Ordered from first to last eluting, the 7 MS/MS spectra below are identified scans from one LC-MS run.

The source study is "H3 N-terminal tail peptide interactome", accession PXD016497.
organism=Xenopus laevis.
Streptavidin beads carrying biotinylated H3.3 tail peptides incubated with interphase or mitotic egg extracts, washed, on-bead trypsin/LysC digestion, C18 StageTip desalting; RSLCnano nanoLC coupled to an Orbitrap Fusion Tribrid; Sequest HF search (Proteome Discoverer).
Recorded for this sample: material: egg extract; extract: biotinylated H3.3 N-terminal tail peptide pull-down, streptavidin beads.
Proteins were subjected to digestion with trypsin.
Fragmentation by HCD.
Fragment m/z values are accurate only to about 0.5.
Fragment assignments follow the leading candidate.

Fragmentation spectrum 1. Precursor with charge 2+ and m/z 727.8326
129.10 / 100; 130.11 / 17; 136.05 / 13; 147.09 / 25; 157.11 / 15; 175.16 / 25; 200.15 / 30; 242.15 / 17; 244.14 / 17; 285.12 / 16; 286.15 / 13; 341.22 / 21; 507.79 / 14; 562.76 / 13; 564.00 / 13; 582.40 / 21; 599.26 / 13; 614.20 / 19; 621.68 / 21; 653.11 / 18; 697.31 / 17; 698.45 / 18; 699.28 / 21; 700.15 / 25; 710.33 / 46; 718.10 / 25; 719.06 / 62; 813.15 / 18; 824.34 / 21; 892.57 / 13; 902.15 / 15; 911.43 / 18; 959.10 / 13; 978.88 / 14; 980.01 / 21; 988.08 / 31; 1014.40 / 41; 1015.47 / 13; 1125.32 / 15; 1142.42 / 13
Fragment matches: y1 147.09 | y7 824.34 | y8 911.43 | y9 1014.40 | y9++ 507.79 | y10 1142.42 | b2 129.10 | b3 200.15 | y10-H2O++ 562.76 | b7-NH3 614.20 | a4 285.12 | b8-H2O or y6-NH3 710.33 | precursor-H2O++ 719.06 | Imm-Y 136.05 | y9 isotope 1015.47
Suggested sequence: AGALQCSPNDSYTK
Est. probability: 99%
Precursor error: -0.1 ppm

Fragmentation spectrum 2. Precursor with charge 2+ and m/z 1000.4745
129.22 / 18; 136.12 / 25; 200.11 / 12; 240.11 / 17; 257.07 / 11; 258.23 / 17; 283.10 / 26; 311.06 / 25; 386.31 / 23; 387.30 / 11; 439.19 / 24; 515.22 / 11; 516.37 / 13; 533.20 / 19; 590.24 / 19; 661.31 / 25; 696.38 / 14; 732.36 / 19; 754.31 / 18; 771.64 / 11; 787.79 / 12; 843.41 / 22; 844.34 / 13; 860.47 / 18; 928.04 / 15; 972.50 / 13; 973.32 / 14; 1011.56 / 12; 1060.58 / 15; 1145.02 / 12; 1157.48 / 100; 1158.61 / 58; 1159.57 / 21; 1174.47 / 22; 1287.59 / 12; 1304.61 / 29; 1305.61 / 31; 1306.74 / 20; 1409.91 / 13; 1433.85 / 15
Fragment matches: y4 533.20 | y5 590.24 | y6 661.31 | y7 732.36 | y8 860.47 | y9 973.32 | y10 1060.58 | y11 1157.48 | y12 1304.61 | y13 1433.85 | b2 311.06 | b3 439.19 | b5 696.38 | b6 843.41 | y1-H2O 129.22 | y2-H2O 258.23 | y3-H2O 386.31 | y4-H2O 515.22 | y4-NH3 516.37 | y12-NH3 1287.59 | a2 283.10 | b6 isotope 844.34 | y11 isotope 1158.61
Suggested sequence: YFQQEFPSLQAAGEQEK
Est. probability: 99%
Precursor error: +1.1 ppm

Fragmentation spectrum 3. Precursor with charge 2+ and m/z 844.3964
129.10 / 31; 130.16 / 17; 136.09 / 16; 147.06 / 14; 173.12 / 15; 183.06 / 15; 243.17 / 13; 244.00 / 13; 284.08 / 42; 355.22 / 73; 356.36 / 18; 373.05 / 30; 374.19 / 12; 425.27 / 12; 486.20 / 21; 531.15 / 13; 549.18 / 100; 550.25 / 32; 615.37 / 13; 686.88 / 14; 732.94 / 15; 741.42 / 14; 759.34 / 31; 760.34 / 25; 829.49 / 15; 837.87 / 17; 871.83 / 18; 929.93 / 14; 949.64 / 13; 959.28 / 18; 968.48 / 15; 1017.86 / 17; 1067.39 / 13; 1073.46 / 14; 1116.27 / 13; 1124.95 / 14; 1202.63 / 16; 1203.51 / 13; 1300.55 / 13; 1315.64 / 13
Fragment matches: y1 147.06 | y5 549.18 | y7 759.34 | y9 959.28 | y10 1073.46 | y11 1202.63 | y12 1315.64 | b4 373.05 | b5 486.20 | b6 615.37 | y1-H2O 129.10 | y5-H2O 531.15 | b2-H2O 183.06 | b3-H2O 284.08 | b4-H2O 355.22 | a2 173.12 | b4-H2O isotope 356.36 | y5 isotope 550.25 | y11 isotope 1203.51
Suggested sequence: [Acetyl]-ASTAIENAEPIPSDCK
Est. probability: 90%
Precursor error: +0.7 ppm

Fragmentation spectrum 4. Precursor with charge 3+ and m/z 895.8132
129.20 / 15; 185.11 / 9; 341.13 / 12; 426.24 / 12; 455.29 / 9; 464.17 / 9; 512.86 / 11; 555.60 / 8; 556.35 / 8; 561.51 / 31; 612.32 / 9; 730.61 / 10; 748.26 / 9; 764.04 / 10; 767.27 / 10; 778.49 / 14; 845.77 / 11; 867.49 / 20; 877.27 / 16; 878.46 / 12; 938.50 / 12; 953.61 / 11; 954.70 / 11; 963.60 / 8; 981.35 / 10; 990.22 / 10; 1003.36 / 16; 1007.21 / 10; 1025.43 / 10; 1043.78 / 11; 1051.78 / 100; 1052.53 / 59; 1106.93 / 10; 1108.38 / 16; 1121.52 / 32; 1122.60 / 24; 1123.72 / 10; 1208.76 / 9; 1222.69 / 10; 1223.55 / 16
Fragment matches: y9++ 512.86 | y10 1121.52 | y10++ 561.51 | y11 1222.69 | y18++ 1003.36 | y19++ 1051.78 | y20++ 1108.38 | b8 778.49 | b4-NH3 or b7++ 341.13 | y10 isotope 1122.60
Suggested sequence: QTGAILPPSPQMEITPPPPKLETSR
Est. probability: 90%
Precursor error: -1.1 ppm

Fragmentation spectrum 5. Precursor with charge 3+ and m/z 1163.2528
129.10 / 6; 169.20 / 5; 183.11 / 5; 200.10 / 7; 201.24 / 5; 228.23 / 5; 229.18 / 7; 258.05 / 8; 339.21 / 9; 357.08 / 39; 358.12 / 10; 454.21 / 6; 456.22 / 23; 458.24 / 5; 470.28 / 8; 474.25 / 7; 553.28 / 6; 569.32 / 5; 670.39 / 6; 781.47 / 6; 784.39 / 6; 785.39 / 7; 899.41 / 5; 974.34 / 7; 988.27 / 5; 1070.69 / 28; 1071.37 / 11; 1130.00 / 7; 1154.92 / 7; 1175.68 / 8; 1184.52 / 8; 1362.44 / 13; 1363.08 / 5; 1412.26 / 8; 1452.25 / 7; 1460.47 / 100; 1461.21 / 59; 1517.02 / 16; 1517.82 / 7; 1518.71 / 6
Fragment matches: y4 474.25 | y6 670.39 | y7 784.39 | y8 899.41 | y19++ 1070.69 | y24++ 1362.44 | y26++ 1460.47 | y27++ 1517.02 | b2 229.18 | b3 357.08 | b4 456.22 | b5 569.32 | y1-H2O 129.10 | y2-NH3 258.05 | b3-H2O 339.21 | b3 isotope 358.12
Suggested sequence: VEQVLPVEQVQVPEPERSELGMDDNPVAQQK
Est. probability: 90%
Precursor error: +1.9 ppm

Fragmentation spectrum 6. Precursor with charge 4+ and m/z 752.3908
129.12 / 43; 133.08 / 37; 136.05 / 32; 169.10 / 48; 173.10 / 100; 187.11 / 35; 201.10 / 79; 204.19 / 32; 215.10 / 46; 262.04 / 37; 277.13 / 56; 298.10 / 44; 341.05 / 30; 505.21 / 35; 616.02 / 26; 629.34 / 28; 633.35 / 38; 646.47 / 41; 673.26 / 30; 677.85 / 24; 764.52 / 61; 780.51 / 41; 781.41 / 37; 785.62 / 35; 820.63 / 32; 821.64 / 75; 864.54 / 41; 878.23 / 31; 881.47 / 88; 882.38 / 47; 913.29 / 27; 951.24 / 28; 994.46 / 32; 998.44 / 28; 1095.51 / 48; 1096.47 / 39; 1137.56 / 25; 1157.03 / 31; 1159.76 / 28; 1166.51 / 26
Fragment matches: y2 204.19 | y5 505.21 | y6 633.35 | y7 780.51 | y8 881.47 | y9 994.46 | y10 1095.51 | y12++ 646.47 | b2 201.10 | y1-H2O 129.12 | b6-NH3 673.26 | a2 173.10 | b9-NH3 or b19-NH3++ 998.44 | y8 isotope 882.38 | y10 isotope 1096.47
Suggested sequence: TVFNVEPDLTREGGSIPVTLTFQEATGK
Est. probability: 90%
Precursor error: -0.2 ppm

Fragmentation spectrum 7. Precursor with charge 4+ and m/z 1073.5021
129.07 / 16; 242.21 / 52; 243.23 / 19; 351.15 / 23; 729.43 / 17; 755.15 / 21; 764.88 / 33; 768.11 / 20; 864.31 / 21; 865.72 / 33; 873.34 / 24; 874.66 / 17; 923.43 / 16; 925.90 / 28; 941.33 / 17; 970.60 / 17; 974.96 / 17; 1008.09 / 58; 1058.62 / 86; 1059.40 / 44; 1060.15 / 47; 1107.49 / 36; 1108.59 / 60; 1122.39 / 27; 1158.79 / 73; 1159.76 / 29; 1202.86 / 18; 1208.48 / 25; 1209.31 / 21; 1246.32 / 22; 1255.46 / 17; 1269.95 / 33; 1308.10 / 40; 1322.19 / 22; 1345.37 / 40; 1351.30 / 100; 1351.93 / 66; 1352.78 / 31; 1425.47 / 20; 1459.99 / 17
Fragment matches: y3 351.15 | y15++ 865.72 | y18++ 1008.09 | y19++ 1058.62 | y21++ 1158.79 | y22++ 1208.48 | y25++ 1351.93 | y26++ 1425.47 | y29+++ 1060.15 | b2 242.21 | b31+++ 1107.49 | y1-H2O 129.07 | b25-H2O++ or y36+++ 1308.10
Suggested sequence: LQEDSDLELAKEAFGDDVTVTGIDAMNPSTREDFTEFGK
Est. probability: 90%
Precursor error: -0.1 ppm